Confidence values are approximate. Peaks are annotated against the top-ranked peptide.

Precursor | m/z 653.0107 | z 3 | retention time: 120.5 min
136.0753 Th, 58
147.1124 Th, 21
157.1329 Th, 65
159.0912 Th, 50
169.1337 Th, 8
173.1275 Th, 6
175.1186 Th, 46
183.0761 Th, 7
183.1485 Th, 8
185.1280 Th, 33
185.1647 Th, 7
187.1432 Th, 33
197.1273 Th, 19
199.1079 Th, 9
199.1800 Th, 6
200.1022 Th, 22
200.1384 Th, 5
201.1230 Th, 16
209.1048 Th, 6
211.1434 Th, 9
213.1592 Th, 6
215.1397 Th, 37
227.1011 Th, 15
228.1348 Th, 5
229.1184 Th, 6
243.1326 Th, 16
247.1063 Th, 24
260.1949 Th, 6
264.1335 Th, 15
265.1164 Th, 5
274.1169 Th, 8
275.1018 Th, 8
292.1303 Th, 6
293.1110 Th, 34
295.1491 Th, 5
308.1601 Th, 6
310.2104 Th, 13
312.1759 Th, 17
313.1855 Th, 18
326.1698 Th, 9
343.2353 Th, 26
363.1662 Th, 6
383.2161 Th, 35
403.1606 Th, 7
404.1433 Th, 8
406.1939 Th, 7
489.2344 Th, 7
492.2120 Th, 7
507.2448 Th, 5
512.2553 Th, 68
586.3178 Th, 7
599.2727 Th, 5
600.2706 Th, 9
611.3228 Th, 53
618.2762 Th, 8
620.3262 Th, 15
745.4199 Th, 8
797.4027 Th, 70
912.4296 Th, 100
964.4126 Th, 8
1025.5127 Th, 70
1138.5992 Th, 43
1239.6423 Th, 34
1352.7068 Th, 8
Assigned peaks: 136.0753 imm. Y; 157.1329 a2; 159.0912 imm. W; 175.1186 y1; 185.1280 b2; 187.1432 int. LT-CO; 197.1273 int. LT-H2O; 200.1022 int. AQ; 201.1230 int. LD-CO; 209.1048 int. AH; 215.1397 int. LT; 229.1184 int. LD; 243.1326 int. EL; 264.1335 int. QY-CO; 265.1164 int. YE-CO; 275.1018 int. YE-H2O; 292.1303 int. QY; 293.1110 int. YE; 295.1491 y2-NH3; 312.1759 y2; 313.1855 b3; 363.1662 int. AQY; 383.2161 y3; 406.1939 int. YEL; 507.2448 int. YELT; 512.2553 y4; 611.3228 y5; 620.3262 y10++; 797.4027 y6; 912.4296 y7; 1025.5127 y8; 1138.5992 y9; 1239.6423 y10
Match: LAQYELTLLDWVEAHR
Match probability: 99%
Modifications: none | Formula: C90H137N23O26 | Mass error: -0.1 ppm | Share of listed intensity explained: 78% | Bond coverage: 12 of 15 | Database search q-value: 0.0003 | Residues whose order the peaks leave open: L1-A2, Y4-L6

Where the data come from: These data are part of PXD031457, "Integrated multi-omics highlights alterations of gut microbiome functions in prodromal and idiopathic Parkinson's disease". The protease used was trypsin. The measurements were made on Q Exactive HF.